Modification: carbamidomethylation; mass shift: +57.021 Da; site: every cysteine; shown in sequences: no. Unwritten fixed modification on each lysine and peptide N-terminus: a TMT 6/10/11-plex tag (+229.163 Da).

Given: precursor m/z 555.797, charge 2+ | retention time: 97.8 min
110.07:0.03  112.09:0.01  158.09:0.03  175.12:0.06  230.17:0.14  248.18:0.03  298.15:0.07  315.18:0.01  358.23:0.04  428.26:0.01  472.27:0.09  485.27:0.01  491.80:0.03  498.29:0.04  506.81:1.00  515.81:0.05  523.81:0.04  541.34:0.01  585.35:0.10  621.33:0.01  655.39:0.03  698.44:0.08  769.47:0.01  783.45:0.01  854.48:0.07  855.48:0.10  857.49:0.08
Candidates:
1. QNLLAS[+79.9663]R: confident
Modified residues: phosphorylation on S6
Monoisotopic mass: 1109.5797 Da
Matched intensity: 74%
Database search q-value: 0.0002
Neutral mass: 1109.579 Da
Peaks accounted for: immonium R-NH3 (112.09) | y1-NH3 (158.09) | y1 (175.12) | intact tag (230.17) | y3-H3PO4 (315.18) | b1 (358.23) | y4-H3PO4 (428.26) | b2 (472.27) | p-H3PO4 2+ (506.81) | y5-H3PO4 (541.34) | b3 (585.35) | y6-H3PO4 (655.39) | b4 (698.44) | b5 (769.47)

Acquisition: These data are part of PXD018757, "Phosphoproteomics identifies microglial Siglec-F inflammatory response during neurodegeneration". The sample originates from Mus musculus. Sample conditions: method: TMT labelled, phosphopeptide enrichment, LC-MS/MS. The protease used was trypsin. Fragmentation | HCD.